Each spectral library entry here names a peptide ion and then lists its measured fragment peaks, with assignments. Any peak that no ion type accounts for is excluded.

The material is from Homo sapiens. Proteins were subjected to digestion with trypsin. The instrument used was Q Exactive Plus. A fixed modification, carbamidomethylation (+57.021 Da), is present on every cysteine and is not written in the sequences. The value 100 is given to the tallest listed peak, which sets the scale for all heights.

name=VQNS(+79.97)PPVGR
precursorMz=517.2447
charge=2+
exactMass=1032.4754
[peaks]
157.108:1.7 "y1-H2O"
175.119:13.3 "y1"
197.128:2.4 "internal-PV"
211.107:20.3 "b2-NH3"
228.134:25.3 "b2"
232.140:13.3 "y2"
263.160:9.7 "y5^2"
297.671:9.2 "y6-H3PO4^2"
354.693:3.3 "y7-H3PO4^2"
428.263:21.9 "y4"
458.703:5.1 "y8-H2O^2"
525.314:100.0 "y5"
594.337:18.3 "y6-H3PO4"
708.378:93.0 "y7-H3PO4"
806.356:9.3 "y7"
Estimated confidence: 99%